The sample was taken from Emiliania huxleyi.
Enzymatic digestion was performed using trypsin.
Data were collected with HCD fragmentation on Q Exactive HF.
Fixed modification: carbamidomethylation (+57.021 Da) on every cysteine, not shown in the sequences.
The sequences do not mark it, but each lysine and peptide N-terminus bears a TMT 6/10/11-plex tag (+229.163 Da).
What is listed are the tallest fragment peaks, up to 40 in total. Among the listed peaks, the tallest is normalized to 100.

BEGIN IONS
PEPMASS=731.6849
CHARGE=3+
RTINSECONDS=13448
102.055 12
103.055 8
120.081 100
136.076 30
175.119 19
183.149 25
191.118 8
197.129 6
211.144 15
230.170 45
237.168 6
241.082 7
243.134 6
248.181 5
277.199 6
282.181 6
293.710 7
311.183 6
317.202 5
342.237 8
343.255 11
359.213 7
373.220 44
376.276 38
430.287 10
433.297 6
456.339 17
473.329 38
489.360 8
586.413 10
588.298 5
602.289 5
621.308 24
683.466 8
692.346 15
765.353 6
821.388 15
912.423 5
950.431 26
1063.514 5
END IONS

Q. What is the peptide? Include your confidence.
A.
1. EFDAEELFAFYNDPTR - 0.99

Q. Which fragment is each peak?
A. 102.055 is imm E; 120.081 is imm F; 136.076 is imm Y; 175.119 is y1; 230.170 is cleaved tag; 243.134 is internal EL; 359.213 is b1; 373.220 is y3; 602.289 is y5; 621.308 is b3; 692.346 is b4; 765.353 is y6; 821.388 is b5; 912.423 is y7; 950.431 is b6; 1063.514 is b7